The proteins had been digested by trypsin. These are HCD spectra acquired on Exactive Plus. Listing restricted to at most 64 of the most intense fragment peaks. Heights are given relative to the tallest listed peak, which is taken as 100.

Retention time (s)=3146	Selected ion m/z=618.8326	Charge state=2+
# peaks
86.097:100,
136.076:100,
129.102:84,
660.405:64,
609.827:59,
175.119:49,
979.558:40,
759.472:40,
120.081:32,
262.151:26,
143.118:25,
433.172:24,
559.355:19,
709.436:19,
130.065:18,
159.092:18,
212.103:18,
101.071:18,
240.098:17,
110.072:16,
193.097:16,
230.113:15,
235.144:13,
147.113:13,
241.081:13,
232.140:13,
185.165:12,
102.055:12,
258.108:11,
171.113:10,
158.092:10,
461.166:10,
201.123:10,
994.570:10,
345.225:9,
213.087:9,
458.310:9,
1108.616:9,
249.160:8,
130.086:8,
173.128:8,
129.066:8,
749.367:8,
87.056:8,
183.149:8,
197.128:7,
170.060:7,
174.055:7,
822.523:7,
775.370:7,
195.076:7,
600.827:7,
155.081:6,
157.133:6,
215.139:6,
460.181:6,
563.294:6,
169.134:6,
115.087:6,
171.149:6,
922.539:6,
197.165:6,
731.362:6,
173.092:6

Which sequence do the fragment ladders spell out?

The neutral mass calculated from the precursor m/z 618.8326 and charge 2+ is 1235.651 Da.

y series (read from the C-terminus; start 19.018, water plus a proton):
y1 175.119: +156.101 = R
y2 232.140: +57.021 = G
y3 345.225: +113.085 = L/I
y4 458.310: +113.085 = L/I
y5 559.355: +101.045 = T
y6 660.405: +101.050 = T
y7 759.472: +99.067 = V
y8 922.539: +163.067 = Y
y9 979.558: +57.019 = G
The gap from the last y ion to the whole peptide (MH+) is 257.10, which corresponds to a gap, perhaps A + W, or C(+57.02) + P, or E + Q

That gives <257.10>GYVTTLLGR; these steps do not settle the rest. Mass does not tell L from I, so L stands for either.

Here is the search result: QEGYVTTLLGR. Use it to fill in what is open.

QE accounts for the 257.10 gap (calc. 257.101).
Peptide mass: 1235.651 Da (calculated).

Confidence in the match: very strong
Fragment annotation:
86.10	imm. L/I
136.08	imm. Y
660.41	y6
609.83	precursor-H2O²⁺
175.12	y1
979.56	y9
759.47	y7
143.12	internal LG-CO
559.36	y5
101.07	a1
240.10	b2-H2O
230.11	a2
241.08	b2-NH3
232.14	y2
102.06	imm. E
258.11	b2
171.11	internal LG
158.09	y1-NH3
461.17	b4-NH3
201.12	internal VT
345.23	y3
458.31	y4
173.13	internal VT-CO
197.13	internal TL-H2O
215.14	internal TL
460.18	b4-H2O
922.54	y8